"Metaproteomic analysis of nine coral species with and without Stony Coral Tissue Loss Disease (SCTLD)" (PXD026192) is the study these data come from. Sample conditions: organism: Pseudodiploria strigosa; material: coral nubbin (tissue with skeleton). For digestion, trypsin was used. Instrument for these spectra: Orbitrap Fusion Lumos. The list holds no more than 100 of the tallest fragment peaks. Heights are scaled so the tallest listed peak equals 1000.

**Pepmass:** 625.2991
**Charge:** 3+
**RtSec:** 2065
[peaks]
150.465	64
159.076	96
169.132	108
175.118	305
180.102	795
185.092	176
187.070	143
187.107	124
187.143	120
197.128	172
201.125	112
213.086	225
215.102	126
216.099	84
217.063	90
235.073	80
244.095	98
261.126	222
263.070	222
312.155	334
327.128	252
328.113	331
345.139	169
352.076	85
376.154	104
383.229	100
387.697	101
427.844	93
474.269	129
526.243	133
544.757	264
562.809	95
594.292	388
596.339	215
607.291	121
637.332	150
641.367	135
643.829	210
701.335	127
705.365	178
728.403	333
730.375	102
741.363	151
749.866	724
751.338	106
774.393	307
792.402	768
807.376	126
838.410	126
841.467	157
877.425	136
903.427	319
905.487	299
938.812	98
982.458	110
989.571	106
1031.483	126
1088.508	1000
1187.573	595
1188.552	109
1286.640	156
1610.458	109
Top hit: IM(ox)DPN(deam)VVGQEHYEVAR (98%)
Elemental formula: C80H124N22O28S
Bonds covered: 12 of 15
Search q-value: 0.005
Order taken from the database: I1-M2, E13-A15
Matched peaks: y(1) 175.118, y(4) 474.269, y(5) 637.332, y(6) 774.393, y(6)^2+ 387.697, y(7) 903.427, y(8) 1031.483, y(9) 1088.508, y(9)^2+ 544.757, y(10) 1187.573, y(10)^2+ 594.292, y(11) 1286.640, y(11)^2+ 643.829, y(12)^2+ 701.335, y(13)^2+ 749.866, y(14)^2+ 807.376, b(2) 261.126, b(3) 376.154, y(13)-NH3^2+ 741.363, b(2)-CH4SO 197.128, b(3)-CH4SO 312.155, internal DP-CO 185.092, internal N(deam)V-CO 187.107, internal DP 213.086, internal N(deam)V 215.102, internal M(ox)D-CO 235.073, internal M(ox)D 263.070, internal DPN(deam) 328.113